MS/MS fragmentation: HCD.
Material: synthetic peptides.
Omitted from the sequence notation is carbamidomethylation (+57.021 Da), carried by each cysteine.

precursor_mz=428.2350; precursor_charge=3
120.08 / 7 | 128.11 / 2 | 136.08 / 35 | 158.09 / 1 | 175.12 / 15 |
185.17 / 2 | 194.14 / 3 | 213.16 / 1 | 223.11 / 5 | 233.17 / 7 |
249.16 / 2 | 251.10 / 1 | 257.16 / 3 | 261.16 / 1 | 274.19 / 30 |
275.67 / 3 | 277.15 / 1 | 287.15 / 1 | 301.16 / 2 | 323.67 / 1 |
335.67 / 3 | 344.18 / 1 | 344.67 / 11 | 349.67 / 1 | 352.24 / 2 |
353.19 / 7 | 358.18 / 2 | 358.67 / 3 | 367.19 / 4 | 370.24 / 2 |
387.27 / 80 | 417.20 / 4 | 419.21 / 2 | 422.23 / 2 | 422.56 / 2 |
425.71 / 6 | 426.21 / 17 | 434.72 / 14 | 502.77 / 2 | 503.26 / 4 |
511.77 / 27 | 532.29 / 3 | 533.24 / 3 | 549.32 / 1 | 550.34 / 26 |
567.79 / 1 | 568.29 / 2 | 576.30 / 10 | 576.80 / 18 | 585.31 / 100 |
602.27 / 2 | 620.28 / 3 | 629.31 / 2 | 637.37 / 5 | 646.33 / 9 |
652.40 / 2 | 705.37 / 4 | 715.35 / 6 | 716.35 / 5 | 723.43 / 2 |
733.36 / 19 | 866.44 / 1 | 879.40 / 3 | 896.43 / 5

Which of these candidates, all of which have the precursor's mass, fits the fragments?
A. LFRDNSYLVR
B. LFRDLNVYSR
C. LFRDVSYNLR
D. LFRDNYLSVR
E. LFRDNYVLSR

The answer is A, LFRDNSYLVR. b and y ions matched to peaks: 17 for A, 6 for B, 6 for C, 10 for D and 9 for E.

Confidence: 0.99
Interpreted peaks:
  120.08 Imm-F
  136.08 Imm-Y
  158.09 y1-NH3+
  175.12 y1+
  185.17 int LV-CO
  194.14 y3++
  213.16 int LV
  223.11 int SY-CO
  233.17 a2+
  249.16 int YL-CO
  251.10 int SY
  257.16 y2-NH3+
  261.16 b2+
  274.19 y2+
  275.67 y4++
  277.15 int YL
  323.67 b5++
  358.18 b6-H2O++
  358.67 b6-NH3++
  367.19 b6++
  370.24 y3-NH3+
  387.27 y3+
  419.21 int FRD
  422.23 precursor-H2O+++
  422.56 precursor-NH3+++
  502.77 y8-H2O++
  503.26 y8-NH3++
  511.77 y8++
  532.29 b4+
  550.34 y4+
  576.30 y9-H2O++
  576.80 y9-NH3++
  585.31 y9++
  629.31 b5-NH3+
  637.37 y5+
  646.33 b5+
  705.37 a6+
  715.35 b6-H2O+
  733.36 b6+
  866.44 y7+
  879.40 b7-NH3+
  896.43 b7+